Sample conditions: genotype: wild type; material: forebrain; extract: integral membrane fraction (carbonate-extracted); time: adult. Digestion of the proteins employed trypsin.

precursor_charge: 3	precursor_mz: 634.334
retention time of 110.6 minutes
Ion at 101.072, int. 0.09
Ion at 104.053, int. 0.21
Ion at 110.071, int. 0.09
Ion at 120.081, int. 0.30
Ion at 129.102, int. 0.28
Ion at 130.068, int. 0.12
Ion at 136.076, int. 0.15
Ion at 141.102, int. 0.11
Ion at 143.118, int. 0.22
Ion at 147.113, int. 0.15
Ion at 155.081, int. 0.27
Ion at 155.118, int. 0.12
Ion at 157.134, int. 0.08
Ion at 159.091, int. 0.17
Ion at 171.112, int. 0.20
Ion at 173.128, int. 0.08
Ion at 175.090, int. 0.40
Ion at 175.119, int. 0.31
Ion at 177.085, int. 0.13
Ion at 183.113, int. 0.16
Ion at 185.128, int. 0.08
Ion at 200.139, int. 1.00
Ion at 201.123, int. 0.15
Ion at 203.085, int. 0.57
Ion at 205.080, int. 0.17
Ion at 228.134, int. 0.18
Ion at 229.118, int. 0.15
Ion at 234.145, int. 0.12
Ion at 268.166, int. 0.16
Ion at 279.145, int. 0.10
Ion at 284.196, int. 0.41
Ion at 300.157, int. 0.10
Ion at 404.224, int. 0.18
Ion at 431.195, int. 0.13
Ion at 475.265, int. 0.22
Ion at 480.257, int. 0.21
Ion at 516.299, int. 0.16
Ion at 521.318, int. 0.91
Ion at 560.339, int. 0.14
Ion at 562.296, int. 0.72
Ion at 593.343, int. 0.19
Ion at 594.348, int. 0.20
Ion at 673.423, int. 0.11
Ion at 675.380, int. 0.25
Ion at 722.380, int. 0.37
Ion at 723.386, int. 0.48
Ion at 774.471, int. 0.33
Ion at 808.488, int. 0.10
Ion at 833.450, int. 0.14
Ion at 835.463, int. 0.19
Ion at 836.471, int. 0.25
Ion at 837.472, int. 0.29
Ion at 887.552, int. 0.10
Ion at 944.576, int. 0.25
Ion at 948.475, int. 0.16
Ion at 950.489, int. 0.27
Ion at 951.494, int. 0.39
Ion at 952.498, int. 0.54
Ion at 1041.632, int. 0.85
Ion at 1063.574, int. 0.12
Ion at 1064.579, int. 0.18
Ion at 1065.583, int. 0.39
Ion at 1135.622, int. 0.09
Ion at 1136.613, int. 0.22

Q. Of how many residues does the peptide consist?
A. Residues: 17.

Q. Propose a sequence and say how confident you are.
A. GLLLWNQQDGTLSATQR
Confidence in the match: 99%
Next best: none in contention

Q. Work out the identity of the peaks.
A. {"Q immonium": 101.07, "a2": 143.12, "W immonium": 159.09, "b2": 171.11, "y1": 175.12, "b3": 284.20, "y3": 404.22, "y4": 475.27, "y5": 562.30, "y6": 675.38, "y8": 833.45, "y9": 948.48}
Probable second peptide in the scan: NIPGITLLNVSK, charge 2, m/z 634.88; its peaks: y1 147.11, b2 228.13, y2 234.15, y5 560.34, y6 673.42, y7 774.47, y8 887.55, y9 944.58, y10 1041.63